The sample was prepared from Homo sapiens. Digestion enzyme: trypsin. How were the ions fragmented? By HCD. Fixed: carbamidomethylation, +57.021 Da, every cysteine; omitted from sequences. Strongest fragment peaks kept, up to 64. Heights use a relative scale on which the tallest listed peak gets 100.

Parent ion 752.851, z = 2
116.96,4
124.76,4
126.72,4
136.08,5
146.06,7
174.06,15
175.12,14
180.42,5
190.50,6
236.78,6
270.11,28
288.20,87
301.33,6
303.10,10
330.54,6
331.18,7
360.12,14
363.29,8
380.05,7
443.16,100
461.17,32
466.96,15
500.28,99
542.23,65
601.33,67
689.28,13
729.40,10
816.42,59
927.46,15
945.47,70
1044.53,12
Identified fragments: {"y1 +R": 175.12, "y2 +L": 288.20, "y4 +PD": 500.28, "y5 +T": 601.33, "y6 +Q": 729.40, "y7 +S": 816.42, "y8 +E": 945.47, "y9 +V": 1044.53, "b1 +[Acetyl]-M": 174.06, "b2 +E": 303.10, "b3 +G": 360.12, "b4 +T": 461.17, "b6 +VE": 689.28, "y8-H2O": 927.46, "b4-H2O": 443.16, "b5-H2O": 542.23, "a1": 146.06}
What it could be:
- [Acetyl]-MEGTVESQTPDLR (confidence 0.99)
Elemental formula: C61H101N17O25S
Monoisotopic mass: 1503.6875 Da
Intensity explained: 86%
Bond coverage: 11 of 12
Protein: Leucine rich adaptor protein 1 (LURAP1, Q96LR2)
Protein positions: 1-13